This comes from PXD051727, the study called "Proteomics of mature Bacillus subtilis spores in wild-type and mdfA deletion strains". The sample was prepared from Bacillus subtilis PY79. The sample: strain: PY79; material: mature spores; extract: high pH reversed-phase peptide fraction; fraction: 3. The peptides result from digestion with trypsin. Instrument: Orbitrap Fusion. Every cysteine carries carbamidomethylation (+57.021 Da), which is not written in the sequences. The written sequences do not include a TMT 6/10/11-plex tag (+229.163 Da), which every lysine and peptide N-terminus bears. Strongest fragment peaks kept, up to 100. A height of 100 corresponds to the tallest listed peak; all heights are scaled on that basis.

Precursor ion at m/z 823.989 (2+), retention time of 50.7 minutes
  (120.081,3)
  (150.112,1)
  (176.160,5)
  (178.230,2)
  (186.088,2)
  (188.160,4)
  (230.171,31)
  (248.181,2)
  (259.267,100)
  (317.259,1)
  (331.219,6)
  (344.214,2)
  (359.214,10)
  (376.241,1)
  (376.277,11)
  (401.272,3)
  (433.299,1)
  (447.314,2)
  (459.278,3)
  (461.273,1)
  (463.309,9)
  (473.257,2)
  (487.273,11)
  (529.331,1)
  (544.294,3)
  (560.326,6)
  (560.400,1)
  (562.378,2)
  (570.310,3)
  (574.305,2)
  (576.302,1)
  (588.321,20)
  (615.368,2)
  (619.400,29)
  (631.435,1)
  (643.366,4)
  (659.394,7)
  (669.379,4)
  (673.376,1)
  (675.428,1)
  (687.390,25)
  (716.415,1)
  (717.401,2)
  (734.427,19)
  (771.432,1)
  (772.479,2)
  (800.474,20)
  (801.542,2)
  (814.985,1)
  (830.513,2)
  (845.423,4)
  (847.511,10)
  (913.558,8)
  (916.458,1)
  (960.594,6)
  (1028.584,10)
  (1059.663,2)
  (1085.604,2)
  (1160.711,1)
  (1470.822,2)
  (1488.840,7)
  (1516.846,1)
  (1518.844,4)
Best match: EQTVIIN(deam)GVSK
Estimated confidence: secure, 99%
Mods: deamidation on N7
Intensity explained: 60%
Bond coverage: 10 of 10
Protein match: Aspartate aminotransferase (aspB, P53001)
Organism: Bacillus subtilis
Order not fixed by the main ion series: none
Ions assigned: [(230.171, "cleaved tag"), (619.400, "y4"), (687.390, "b4"), (800.474, "b5"), (588.321, "b3"), (734.427, "y5"), (376.277, "y1"), (487.273, "b2"), (359.214, "b1"), (847.511, "y6"), (1028.584, "b7"), (463.309, "y2"), (913.558, "b6"), (659.394, "a4"), (960.594, "y7"), (331.219, "a1"), (560.326, "a3"), (669.379, "b4-H2O"), (570.310, "b3-H2O"), (459.278, "a2"), (562.378, "y3"), (772.479, "a5"), (1059.663, "y8"), (1085.604, "b8"), (717.401, "y5-NH3"), (1160.711, "y9"), (814.985, "prec-H2O²⁺"), (716.415, "y5-H2O")]